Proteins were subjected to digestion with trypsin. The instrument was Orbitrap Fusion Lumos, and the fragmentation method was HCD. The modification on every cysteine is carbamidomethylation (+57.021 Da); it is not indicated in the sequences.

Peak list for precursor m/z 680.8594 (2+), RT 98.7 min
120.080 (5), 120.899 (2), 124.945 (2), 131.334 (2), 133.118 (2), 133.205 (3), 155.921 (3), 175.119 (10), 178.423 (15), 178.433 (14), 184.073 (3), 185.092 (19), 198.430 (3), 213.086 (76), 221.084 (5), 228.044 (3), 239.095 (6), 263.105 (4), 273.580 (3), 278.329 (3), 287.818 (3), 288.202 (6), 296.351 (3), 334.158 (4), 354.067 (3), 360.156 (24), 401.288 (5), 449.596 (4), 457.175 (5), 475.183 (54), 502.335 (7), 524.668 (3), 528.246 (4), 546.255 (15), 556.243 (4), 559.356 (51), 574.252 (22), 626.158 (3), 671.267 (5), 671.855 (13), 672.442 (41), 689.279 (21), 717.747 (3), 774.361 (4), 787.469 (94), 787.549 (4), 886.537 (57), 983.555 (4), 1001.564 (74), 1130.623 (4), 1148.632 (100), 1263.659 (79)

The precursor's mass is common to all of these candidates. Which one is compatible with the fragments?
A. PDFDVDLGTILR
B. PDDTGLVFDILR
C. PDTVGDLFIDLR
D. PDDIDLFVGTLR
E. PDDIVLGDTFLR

PDFDVDLGTILR (A). Matched b and y fragment ions: 16 for A, 6 for B, 5 for C, 5 for D and 5 for E.

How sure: confident
Matched peaks: 120.080 immonium F; 175.119 y1; 185.092 a2; 213.086 b2; 263.105 DF internal; 288.202 y2; 360.156 b3; 401.288 y3; 457.175 b4-H2O; 475.183 b4; 502.335 y4; 546.255 a5; 556.243 b5-H2O; 559.356 y5; 574.252 b5; 671.267 b6-H2O; 671.855 prec-H2O²⁺; 672.442 y6; 689.279 b6; 787.469 y7; 886.537 y8; 983.555 y9-H2O; 1001.564 y9; 1130.623 y10-H2O; 1148.632 y10; 1263.659 y11